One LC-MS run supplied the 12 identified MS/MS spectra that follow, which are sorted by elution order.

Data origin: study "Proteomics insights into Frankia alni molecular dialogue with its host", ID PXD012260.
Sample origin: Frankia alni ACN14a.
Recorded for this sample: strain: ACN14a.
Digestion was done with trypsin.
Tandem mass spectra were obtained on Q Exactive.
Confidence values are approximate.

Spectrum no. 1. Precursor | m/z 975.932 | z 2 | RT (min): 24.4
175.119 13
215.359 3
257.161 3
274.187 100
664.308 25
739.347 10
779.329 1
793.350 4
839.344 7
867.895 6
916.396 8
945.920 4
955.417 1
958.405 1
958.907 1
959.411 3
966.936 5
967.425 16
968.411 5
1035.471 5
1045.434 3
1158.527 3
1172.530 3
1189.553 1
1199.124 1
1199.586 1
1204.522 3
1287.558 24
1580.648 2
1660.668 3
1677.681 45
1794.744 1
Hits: {"SEQEYRIEHDSMGDVR": 0.99}
Modifications: none
Matched intensity: 91%
Cleavages seen: 9 of 15
Peak assignments: y1 175.119, y2-NH3 257.161, y2 274.187, y6 664.308, y12++ 739.347, y7 779.329, b6 793.350, b14++ 839.344, y14++ 867.895, y8 916.396, precursor-H2O++ 966.936, precursor-NH3++ 967.425, b8 1035.471, y9 1045.434, y10 1158.527, b9 1172.530, b10 1287.558, b14-NH3 1660.668, b14 1677.681

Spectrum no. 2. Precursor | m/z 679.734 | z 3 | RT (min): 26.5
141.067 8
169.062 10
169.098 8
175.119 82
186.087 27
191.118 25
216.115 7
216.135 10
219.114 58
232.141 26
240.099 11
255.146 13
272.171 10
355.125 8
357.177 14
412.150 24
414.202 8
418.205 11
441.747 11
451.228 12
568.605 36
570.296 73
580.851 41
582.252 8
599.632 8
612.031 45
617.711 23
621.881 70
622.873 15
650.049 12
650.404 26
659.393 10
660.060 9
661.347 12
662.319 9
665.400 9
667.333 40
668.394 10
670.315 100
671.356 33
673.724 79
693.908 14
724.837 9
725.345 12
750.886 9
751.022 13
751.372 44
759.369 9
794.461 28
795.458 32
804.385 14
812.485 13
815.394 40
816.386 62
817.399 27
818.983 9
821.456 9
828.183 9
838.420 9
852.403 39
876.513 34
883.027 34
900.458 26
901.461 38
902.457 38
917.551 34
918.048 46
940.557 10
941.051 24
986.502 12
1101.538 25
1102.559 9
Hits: {"ANPLLREPLRPEHIKPR with an M+1 precursor": 0.99}
Modifications: none
Matched intensity: 36%
Cleavages seen: 8 of 16
Peak assignments: b2-NH3 169.062, y1 175.119, b2 186.087, a3 255.146, y2 272.171, b10++ 580.851, y15+++ 617.711, y10++ 621.881, y5 650.404, b6 665.400, precursor-NH3+++ 673.724, b12++ 693.908, b7 794.461, b7 isotope 795.458, y13-NH3++ 812.485, b14++ 818.983, y7 876.513, b15++ 883.027, y15-NH3++ 917.551, y15-NH3++ isotope 918.048

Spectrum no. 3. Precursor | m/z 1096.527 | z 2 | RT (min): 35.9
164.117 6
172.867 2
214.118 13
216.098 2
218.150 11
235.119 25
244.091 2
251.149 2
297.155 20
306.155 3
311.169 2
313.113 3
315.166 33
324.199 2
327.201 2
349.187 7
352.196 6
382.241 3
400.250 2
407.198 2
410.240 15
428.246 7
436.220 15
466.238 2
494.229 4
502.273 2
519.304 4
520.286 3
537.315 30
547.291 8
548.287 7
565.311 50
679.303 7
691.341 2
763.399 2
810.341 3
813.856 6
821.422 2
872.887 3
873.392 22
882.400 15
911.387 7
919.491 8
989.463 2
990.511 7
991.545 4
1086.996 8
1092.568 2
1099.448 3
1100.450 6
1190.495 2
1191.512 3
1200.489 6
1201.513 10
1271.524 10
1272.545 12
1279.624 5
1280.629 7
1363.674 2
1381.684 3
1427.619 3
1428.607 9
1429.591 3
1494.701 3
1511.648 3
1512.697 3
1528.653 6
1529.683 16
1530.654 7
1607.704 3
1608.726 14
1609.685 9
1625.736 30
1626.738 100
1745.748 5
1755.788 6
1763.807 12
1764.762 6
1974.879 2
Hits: {"VNTIHPTGVATGMTMNESMAK with an M+2 precursor": 0.99}
Modifications: none
Matched intensity: 71%
Cleavages seen: 15 of 20
Peak assignments: b2 214.118, internal-NT 216.098, y2 218.150, internal-HP 235.119, internal-NE 244.091, internal-IH 251.149, b3-H2O 297.155, b3 315.166, y3 349.187, internal-TIH 352.196, a4 400.250, b4-H2O 410.240, b4 428.246, y4 436.220, internal-NTIH 466.238, b5-H2O 547.291, b5-NH3 548.287, b5 565.311, y6 679.303, b7 763.399, y7 810.341, y17-H2O++ 872.887, y17-NH3++ 873.392, y8 911.387, b9 919.491, b10 990.511, precursor-NH3++ 1086.996, y10 1099.448, y10 isotope 1100.450, y11 1200.489, y12 1271.524, b13 1279.624, b13 isotope 1280.629, b14-NH3 1363.674, y14 1427.619, b15-NH3 1494.701, y15-NH3 1511.648, y15 1528.653, y16-H2O 1607.704, b16-NH3 1608.726, y16 1625.736, y16 isotope 1626.738, y17-NH3 1745.748

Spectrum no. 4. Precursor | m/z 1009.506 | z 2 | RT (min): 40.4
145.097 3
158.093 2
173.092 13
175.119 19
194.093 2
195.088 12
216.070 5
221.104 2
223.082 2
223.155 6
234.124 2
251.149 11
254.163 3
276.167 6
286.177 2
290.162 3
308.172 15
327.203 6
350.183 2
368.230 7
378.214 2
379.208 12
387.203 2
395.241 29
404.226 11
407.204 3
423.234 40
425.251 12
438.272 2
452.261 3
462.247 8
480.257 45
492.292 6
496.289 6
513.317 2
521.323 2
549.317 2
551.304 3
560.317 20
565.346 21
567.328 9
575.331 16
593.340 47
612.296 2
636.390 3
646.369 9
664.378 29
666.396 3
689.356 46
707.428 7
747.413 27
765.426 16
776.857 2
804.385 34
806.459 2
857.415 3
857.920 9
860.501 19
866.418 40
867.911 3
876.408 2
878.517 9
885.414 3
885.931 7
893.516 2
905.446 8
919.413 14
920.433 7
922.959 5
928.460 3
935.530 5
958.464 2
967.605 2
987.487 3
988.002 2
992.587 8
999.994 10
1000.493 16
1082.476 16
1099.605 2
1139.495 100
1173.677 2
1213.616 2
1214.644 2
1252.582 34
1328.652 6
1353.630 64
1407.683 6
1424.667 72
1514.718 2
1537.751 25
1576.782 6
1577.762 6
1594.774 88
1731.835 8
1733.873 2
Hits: {"TALHGLATIGYDDEGVQTR with an M+1 precursor": 0.99}
Modifications: none
Matched intensity: 85%
Cleavages seen: 17 of 18
Peak assignments: a2 145.097, y1-NH3 158.093, b2 173.092, y1 175.119, internal-HG 195.088, internal-LH-CO 223.155, internal-LH 251.149, y2 276.167, b3 286.177, internal-LHG 308.172, internal-ALHG 379.208, y3-NH3 387.203, a4 395.241, y3 404.226, b4 423.234, a5 452.261, b5-H2O 462.247, b5 480.257, y5 560.317, a6 565.346, b6-H2O 575.331, b6 593.340, b7-H2O 646.369, b7 664.378, y6 689.356, b8-H2O 747.413, b8 765.426, y7 804.385, y16-H2O++ 857.415, y16-H2O++ isotope 857.920, b9-H2O 860.501, y16++ 866.418, b9 878.517, y8 919.413, y17++ 922.959, b10 935.530, precursor-H2O++ 999.994, precursor-NH3++ 1000.493, y9 1082.476, y10 1139.495, b12 1213.616, y11 1252.582, b13 1328.652, y12 1353.630, y13 1424.667, b15 1514.718, y14 1537.751, y15 1594.774, y16 1731.835

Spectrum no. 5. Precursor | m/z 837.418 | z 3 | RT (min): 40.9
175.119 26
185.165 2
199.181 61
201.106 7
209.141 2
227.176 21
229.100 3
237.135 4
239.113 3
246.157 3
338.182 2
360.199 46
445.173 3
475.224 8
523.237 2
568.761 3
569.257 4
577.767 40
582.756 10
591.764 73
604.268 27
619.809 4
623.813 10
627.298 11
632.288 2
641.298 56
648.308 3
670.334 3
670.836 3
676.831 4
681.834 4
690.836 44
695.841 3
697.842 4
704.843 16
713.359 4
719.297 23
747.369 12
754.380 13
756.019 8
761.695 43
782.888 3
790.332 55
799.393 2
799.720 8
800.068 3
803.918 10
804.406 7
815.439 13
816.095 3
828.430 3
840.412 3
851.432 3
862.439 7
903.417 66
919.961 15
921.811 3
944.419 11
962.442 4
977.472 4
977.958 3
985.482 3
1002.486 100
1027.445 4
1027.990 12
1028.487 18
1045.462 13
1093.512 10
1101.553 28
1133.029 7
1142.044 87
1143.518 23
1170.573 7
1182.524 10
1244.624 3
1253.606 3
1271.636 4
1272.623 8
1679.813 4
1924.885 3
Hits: {"LLPMTDDRVETHVVIADEDGQR with an M+1 precursor": 0.99}
Modifications: none
Matched intensity: 64%
Cleavages seen: 18 of 21
Peak assignments: y1 175.119, a2 199.181, internal-PM-CO 201.106, internal-HV-CO 209.141, b2 227.176, internal-PM 229.100, internal-HV 237.135, internal-TH 239.113, internal-THV 338.182, y3 360.199, internal-PMTD 445.173, y4 475.224, y5 604.268, y11++ 619.809, y12++ 670.334, y12++ isotope 670.836, b12-H2O++ 695.841, b12++ 704.843, y6 719.297, b13++ 754.380, y20+++ 761.695, y7 790.332, y21+++ 799.393, y21+++ isotope 799.720, b14++ 803.918, y15++ 862.439, y8 903.417, y16++ 919.961, y17++ 977.472, y9 1002.486, y18++ 1027.990, y18++ isotope 1028.487, y19++ 1093.512, y10 1101.553, y20-H2O++ 1133.029, y20++ 1142.044, b10 1170.573, b11 1271.636

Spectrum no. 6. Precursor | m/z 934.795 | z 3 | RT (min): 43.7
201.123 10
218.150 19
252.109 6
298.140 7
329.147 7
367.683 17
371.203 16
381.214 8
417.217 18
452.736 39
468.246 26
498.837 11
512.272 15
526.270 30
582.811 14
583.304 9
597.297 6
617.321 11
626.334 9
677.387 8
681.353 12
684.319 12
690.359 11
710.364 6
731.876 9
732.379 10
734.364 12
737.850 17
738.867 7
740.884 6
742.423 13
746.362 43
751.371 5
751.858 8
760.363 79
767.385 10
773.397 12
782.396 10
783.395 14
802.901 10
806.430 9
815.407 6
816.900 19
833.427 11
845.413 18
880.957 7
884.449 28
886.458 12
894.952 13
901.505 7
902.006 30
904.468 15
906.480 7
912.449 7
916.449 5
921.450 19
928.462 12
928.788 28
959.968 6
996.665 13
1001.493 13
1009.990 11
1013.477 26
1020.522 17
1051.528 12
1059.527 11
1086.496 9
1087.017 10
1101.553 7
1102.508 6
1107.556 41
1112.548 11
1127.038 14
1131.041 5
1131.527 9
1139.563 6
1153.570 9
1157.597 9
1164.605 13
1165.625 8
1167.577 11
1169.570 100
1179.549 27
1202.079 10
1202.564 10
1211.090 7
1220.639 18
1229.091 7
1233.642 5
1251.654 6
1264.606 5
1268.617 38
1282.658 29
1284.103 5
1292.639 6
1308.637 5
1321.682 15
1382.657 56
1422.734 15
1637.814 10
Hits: {"DLEALRGEPTADNHIGVTEVTDSYAK with an M+1 precursor": 0.99}
Modifications: none
Matched intensity: 46%
Cleavages seen: 15 of 25
Peak assignments: a2 201.123, y2 218.150, internal-NH 252.109, y3 381.214, y4 468.246, b6-NH3 681.353, y6 684.319, y13++ 710.364, b14-NH3++ 751.858, b14++ 760.363, y14++ 767.385, y7 783.395, y23+++ 815.407, b15++ 816.900, b16++ 845.413, b8 884.449, b17++ 894.952, y8 912.449, precursor-H2O+++ 928.462, precursor-NH3+++ 928.788, b19-NH3++ 1001.493, b19++ 1009.990, y9 1013.477, b20++ 1059.527, b21-NH3++ 1101.553, y10 1112.548, b11 1153.570, b22++ 1167.577, y11 1169.570, b23-H2O++ 1202.079, b23-NH3++ 1202.564, b23++ 1211.090, b12 1268.617, y12 1282.658, b24-NH3++ 1284.103, b13 1382.657

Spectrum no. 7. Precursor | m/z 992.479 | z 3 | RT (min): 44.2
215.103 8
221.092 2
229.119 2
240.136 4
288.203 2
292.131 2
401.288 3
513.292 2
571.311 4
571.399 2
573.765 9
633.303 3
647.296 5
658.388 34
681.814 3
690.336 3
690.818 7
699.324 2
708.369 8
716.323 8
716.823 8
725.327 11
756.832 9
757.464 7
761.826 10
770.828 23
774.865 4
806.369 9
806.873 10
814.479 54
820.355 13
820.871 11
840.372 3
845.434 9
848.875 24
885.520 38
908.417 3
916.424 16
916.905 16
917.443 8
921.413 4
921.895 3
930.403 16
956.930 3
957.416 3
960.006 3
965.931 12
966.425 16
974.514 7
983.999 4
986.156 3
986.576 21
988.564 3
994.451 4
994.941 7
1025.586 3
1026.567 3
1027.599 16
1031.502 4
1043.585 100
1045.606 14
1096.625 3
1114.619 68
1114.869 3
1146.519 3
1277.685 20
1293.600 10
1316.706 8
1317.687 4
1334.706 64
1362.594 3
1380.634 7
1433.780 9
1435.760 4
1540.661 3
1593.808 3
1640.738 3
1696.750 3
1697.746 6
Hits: {"DVEKVHHADDFSC[+57.0215]VGYAGTAGVGAELIR with an M+2 precursor": 0.99}
Modifications: carbamidomethylation on C13
Matched intensity: 78%
Cleavages seen: 20 of 27
Peak assignments: b2 215.103, internal-GY 221.092, internal-VE 229.119, y2 288.203, internal-GYA 292.131, y3 401.288, y11-H2O++ 513.292, b5 571.311, b10++ 573.765, b11++ 647.296, y6 658.388, b12-H2O++ 681.814, b12++ 690.818, b6 708.369, y7 757.464, b13-H2O++ 761.826, b13++ 770.828, y8 814.479, b14++ 820.355, b15-NH3++ 840.372, b7 845.434, b15++ 848.875, y9 885.520, b16-H2O++ 921.413, b16-NH3++ 921.895, b16++ 930.403, b17-H2O++ 956.930, b17-NH3++ 957.416, b17++ 965.931, b17++ isotope 966.425, y10 986.576, b18++ 994.451, y11-H2O 1025.586, y11-NH3 1026.567, b9 1031.502, y11 1043.585, y12-H2O 1096.625, y12 1114.619, b10 1146.519, y13 1277.685, b11 1293.600, y14-H2O 1316.706, y14-NH3 1317.687, y14 1334.706, b12-H2O 1362.594, b12 1380.634, y15 1433.780, b13 1540.661, y16 1593.808, b15 1696.750, b15 isotope 1697.746

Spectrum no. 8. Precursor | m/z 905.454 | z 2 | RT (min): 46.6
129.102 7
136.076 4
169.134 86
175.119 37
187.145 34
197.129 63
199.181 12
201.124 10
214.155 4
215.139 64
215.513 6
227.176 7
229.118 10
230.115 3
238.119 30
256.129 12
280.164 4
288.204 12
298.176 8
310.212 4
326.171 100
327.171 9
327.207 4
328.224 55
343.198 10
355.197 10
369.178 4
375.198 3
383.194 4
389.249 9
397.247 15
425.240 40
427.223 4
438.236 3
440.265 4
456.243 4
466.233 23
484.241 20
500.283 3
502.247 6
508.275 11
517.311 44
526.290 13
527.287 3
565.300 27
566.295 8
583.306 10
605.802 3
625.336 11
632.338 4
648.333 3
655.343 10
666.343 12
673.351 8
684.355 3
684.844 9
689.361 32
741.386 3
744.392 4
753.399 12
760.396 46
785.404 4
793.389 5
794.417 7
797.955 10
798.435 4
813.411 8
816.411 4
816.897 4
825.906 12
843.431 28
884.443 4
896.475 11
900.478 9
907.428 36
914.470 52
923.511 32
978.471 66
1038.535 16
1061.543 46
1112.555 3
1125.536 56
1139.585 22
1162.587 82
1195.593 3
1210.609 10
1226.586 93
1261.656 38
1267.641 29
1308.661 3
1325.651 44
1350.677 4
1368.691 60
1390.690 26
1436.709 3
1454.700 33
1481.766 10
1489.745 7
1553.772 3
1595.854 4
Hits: {"GTPVEVTFAM[+15.9949]AGDQTIR with an M+1 precursor": 0.99}
Modifications: oxidation on M10
Matched intensity: 60%
Cleavages seen: 15 of 16
Peak assignments: y1 175.119, b3-H2O 238.119, b3 256.129, internal-TPV-H2O 280.164, y2 288.204, internal-TPV 298.176, internal-PVE 326.171, internal-QTI 343.198, b4 355.197, y3 389.249, internal-PVEV 425.240, internal-TPVE 427.223, a5 456.243, b5-H2O 466.233, b5 484.241, y4-NH3 500.283, y4 517.311, internal-PVEVT 526.290, b6-H2O 565.300, b6 583.306, y5 632.338, b7-H2O 666.343, b7 684.355, y6 689.361, y7 760.396, b8-H2O 813.411, y15-H2O++ 816.897, y15++ 825.906, y8-CH4SO 843.431, b9-H2O 884.443, y8 907.428, y9-CH4SO 914.470, y9 978.471, y10-CH4SO 1061.543, y10 1125.536, y11-CH4SO 1162.587, y11 1226.586, y12-CH4SO 1261.656, y12 1325.651, y13-CH4SO 1390.690, y13 1454.700, y14 1553.772

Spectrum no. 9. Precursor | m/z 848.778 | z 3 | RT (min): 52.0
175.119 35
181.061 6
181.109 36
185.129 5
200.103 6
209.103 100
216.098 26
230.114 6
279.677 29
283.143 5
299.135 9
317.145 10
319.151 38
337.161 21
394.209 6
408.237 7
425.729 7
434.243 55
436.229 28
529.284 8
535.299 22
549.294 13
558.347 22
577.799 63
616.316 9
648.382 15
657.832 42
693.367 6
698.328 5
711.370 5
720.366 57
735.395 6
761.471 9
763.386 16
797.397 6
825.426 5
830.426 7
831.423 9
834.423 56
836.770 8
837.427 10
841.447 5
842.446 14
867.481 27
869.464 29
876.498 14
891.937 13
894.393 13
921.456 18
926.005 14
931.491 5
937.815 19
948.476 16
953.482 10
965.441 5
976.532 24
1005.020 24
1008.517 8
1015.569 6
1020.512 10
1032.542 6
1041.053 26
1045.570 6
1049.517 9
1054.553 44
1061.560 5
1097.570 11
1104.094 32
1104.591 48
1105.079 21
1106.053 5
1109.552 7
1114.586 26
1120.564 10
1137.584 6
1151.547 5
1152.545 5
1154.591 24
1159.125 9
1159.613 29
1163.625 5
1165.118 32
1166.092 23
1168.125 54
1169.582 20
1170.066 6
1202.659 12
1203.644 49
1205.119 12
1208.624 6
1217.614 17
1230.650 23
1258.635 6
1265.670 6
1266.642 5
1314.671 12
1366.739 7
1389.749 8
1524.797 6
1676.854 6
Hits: {"HAQVVLLDLDLGDGTEPPDNLRR with an M+1 precursor": 0.99}
Modifications: none
Matched intensity: 59%
Cleavages seen: 14 of 22
Peak assignments: y1 175.119, a2 181.109, internal-AQ 200.103, b2 209.103, y4++ 279.677, b3-H2O 319.151, b3 337.161, a4 408.237, y7-NH3++ 425.729, y7++ 434.243, b4 436.229, b5 535.299, y9++ 549.294, y4 558.347, y10++ 577.799, b6 648.382, internal-PPDNLR 693.367, y13++ 720.366, b7 761.471, y15-H2O++ 825.426, y15++ 834.423, precursor-H2O+++ 842.446, y7 867.481, b8 876.498, y16++ 891.937, y17++ 948.476, y18++ 1005.020, y19++ 1054.553, y9 1097.570, y20++ 1104.094, y20++ isotope 1104.591, y10 1154.591, y21-NH3++ 1159.613, y21++ 1168.125, y22++ 1203.644, b13 1389.749, b16 1676.854

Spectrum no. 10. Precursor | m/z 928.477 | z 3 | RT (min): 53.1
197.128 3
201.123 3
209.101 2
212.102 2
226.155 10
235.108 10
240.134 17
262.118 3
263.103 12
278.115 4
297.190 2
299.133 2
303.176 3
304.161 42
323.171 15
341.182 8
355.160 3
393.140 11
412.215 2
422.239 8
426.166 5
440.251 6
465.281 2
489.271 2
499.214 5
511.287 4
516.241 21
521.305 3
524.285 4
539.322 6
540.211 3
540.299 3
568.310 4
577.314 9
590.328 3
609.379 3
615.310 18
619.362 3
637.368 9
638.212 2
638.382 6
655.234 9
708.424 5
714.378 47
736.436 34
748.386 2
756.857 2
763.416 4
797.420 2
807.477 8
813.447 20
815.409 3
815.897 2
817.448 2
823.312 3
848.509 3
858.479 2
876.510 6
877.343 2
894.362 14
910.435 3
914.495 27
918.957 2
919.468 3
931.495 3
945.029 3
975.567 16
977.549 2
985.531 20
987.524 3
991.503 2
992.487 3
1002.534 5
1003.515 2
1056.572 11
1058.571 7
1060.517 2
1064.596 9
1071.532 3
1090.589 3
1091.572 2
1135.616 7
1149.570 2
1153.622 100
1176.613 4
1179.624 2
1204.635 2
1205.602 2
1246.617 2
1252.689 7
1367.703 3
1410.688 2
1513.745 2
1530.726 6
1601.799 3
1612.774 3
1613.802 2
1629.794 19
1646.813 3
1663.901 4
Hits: {"DFYNDPAAPKPNSIVPAATVVVPDER with an M+1 precursor": 0.99}
Modifications: none
Matched intensity: 71%
Cleavages seen: 16 of 25
Peak assignments: internal-VP 197.128, internal-SI 201.123, internal-PN 212.102, internal-PK 226.155, a2 235.108, internal-PAA 240.134, b2 263.103, internal-YN 278.115, internal-APK 297.190, internal-PNS 299.133, y2 304.161, internal-PAAT 341.182, internal-DPAA 355.160, internal-YND 393.140, b3 426.166, internal-PAATV 440.251, internal-PAAPK 465.281, y4-NH3 499.214, internal-PNSIV 511.287, y4 516.241, internal-PKPNS 524.285, internal-PAATVV 539.322, b4 540.211, y11-H2O++ 568.310, y11++ 577.314, y5 615.310, internal-PKPNSI 637.368, b5-NH3 638.212, b5 655.234, y6 714.378, b14-H2O++ 756.857, y7 813.447, b8-NH3 877.343, b8 894.362, y8 914.495, y18++ 945.029, y9 985.531, y10 1056.572, y21++ 1064.596, y11-H2O 1135.616, y11 1153.622, y12 1252.689, b14 1530.726, a15 1601.799, b15-NH3 1612.774, b15 1629.794, y16 1663.901

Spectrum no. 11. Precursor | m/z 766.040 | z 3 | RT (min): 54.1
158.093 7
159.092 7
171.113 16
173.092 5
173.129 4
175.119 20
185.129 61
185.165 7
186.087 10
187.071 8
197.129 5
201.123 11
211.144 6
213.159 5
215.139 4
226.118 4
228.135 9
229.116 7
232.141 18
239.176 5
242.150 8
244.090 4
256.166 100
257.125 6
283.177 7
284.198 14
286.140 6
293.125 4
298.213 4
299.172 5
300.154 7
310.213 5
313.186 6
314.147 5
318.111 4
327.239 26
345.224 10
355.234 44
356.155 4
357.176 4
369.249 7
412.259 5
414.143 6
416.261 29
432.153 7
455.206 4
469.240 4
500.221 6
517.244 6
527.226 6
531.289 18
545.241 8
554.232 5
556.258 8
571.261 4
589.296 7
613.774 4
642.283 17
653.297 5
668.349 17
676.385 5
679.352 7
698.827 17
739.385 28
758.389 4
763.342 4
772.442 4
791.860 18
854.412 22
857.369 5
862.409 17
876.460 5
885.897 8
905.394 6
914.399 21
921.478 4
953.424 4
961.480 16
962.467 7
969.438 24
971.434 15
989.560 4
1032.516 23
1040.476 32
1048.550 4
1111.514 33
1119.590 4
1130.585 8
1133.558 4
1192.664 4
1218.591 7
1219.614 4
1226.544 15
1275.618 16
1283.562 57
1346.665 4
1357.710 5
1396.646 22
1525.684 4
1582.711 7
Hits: {"AIAVLGGMGELGDAADDAHDALGR with an M+1 precursor": 0.99}
Modifications: none
Matched intensity: 68%
Cleavages seen: 21 of 23
Peak assignments: y1-NH3 158.093, internal-AV 171.113, y1 175.119, b2 185.129, internal-VL-CO 185.165, internal-GE 187.071, internal-VL 213.159, internal-LGG 228.135, y2 232.141, internal-ALG 242.150, b3 256.166, internal-IAV 284.198, internal-LGD 286.140, internal-GEL 300.154, internal-MGE 318.111, a4 327.239, y3 345.224, b4 355.234, internal-GELG 357.176, y4 416.261, y5 531.289, y11++ 556.258, y12++ 613.774, y13++ 642.283, y6 668.349, y14++ 698.827, y7 739.385, y15++ 763.342, y16++ 791.860, y8 854.412, y18++ 885.897, y19-H2O++ 905.394, y19++ 914.399, y9 969.438, y10 1040.476, y11 1111.514, y12 1226.544, y13 1283.562, y14 1396.646, y15 1525.684, y16 1582.711

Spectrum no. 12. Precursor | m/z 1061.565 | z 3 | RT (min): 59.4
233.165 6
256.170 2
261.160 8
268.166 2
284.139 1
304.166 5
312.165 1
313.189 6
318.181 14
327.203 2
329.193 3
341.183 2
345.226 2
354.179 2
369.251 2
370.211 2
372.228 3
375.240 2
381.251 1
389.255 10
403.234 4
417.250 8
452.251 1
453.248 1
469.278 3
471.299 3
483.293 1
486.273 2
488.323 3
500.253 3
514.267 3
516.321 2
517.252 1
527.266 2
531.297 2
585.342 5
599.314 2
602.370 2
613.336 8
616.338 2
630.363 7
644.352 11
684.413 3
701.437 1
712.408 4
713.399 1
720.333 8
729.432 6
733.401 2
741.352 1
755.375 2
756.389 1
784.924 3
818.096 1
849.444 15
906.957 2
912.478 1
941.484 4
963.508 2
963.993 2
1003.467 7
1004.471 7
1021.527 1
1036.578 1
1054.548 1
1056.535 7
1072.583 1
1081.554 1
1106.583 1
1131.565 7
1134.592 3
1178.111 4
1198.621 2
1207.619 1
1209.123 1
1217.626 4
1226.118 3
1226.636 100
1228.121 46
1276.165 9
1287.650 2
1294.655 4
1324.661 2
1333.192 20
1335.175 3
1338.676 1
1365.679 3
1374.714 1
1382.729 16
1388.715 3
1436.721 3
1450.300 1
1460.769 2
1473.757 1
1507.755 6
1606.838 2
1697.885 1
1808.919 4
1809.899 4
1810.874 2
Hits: {"LFGVVNVPSGVWIDEAGMIVRPAEPAFPGR with an M+2 precursor": 0.99}
Modifications: none
Matched intensity: 62%
Cleavages seen: 16 of 29
Peak assignments: a2 233.165, b2 261.160, internal-FGV 304.166, y3-NH3 312.165, internal-VVN 313.189, b3 318.181, y3 329.193, internal-VPSG 341.183, internal-GVVN 370.211, a4 389.255, internal-FGVV 403.234, b4 417.250, a5 488.323, internal-VWID 514.267, b5 516.321, internal-PSGVW 527.266, a6 602.370, b6-NH3 613.336, b6 630.363, y6 644.352, a7 701.437, b7-NH3 712.408, b7 729.432, y7-H2O 755.375, y15++ 784.924, y16++ 849.444, y17++ 906.957, y9 941.484, y18++ 963.508, y19++ 1056.535, y21++ 1134.592, y22++ 1178.111, y23-H2O++ 1217.626, y23++ 1226.636, y24++ 1276.165, y25-NH3++ 1324.661, y25++ 1333.192, y26++ 1382.729, y28++ 1460.769, y16 1697.885